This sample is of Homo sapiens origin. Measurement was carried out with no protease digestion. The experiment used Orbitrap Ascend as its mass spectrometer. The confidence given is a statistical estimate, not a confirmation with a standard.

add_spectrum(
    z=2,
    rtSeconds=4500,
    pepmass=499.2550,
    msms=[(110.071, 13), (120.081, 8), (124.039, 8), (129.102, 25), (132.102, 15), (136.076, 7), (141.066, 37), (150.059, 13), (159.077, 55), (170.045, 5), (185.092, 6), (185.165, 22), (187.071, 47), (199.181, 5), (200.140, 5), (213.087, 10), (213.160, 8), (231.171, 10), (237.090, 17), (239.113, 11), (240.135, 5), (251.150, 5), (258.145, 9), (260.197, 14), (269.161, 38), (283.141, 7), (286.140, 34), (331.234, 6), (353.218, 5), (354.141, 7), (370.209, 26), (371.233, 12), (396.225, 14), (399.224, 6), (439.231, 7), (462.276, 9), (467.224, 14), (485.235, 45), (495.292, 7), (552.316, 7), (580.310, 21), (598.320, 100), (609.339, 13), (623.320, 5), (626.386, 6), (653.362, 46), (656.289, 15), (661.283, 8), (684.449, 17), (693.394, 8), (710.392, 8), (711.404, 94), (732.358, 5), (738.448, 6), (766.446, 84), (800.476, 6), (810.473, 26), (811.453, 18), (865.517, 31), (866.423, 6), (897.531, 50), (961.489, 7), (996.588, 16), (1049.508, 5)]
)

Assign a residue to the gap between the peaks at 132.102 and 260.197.
They sit 128.095 apart, and that matches lysine (K) (residue mass 128.095).

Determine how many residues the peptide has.
9 amino acid residues.

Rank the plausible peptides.
GETTFMAKL (prob. 99%)

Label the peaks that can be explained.
120.081 = immonium F, 132.102 = y1, 159.077 = a2, 187.071 = b2, 260.197 = y2, 331.234 = y3, 462.276 = y4, 609.339 = y5, 710.392 = y6
Probably co-isolated: GEVLIDTHL/2 at m/z 498.77, with 269.161 = y2, 286.140 = b3, 370.209 = y3, 399.224 = b4, 485.235 = y4, 598.320 = y5, 711.404 = y6, 810.473 = y7